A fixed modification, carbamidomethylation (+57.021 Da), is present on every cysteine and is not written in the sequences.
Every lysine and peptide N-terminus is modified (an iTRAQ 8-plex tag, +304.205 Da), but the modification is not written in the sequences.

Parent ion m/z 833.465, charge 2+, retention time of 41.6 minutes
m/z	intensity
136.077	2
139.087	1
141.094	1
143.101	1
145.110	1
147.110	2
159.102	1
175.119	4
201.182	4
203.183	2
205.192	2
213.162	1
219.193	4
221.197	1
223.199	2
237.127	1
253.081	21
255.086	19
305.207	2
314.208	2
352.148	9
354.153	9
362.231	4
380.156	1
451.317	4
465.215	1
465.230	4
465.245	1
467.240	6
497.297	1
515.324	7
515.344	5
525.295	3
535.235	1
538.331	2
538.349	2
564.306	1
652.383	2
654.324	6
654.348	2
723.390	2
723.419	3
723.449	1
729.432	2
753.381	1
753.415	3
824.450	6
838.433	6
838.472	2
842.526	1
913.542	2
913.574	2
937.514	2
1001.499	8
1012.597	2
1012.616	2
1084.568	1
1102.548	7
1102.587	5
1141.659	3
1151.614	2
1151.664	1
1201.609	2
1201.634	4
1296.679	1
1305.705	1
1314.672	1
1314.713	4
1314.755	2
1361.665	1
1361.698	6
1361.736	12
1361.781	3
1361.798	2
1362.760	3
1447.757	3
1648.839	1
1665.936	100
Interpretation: GYEVAIVDNLIR
Certainty: very strong
Other contenders: none
Elemental formula: C68[13C]7H124N19[15N]O22
Calculated monoisotopic mass: 1664.9404 Da
Share of listed intensity explained: 16%
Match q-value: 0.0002
Peak labels:
ion	m/z
y1 +R	175.119
y4 +NLI	515.324
y6 +VD	729.432
y7 +I	842.526
y8 +A	913.542
y9 +V	1012.616
y10 +E	1141.659
b1 +G	362.231
b2 +Y	525.295
b3 +E	654.348
b4 +V	753.415
b5 +A	824.450
b6 +I	937.514
b8 +VD	1151.614
b10-NH3	1361.736
a2	497.297
imm. Y	136.077

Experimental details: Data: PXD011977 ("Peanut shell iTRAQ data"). Material from Arachis hypogaea was analysed. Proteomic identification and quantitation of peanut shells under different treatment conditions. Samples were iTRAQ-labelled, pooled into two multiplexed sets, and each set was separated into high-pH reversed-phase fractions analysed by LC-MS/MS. iTRAQ-labelled peptides pooled, fractionated by high-pH (pH 9.8) reversed-phase HPLC on a Prominence system, fractions analysed on a TripleTOF 5600. Sample details: run type: fraction series; material: shell; extract: high-pH reversed-phase peptide fraction; itraq channels: mixed treatment conditions. Protease: trypsin. Measurements were performed with TripleTOF 5600 as the instrument.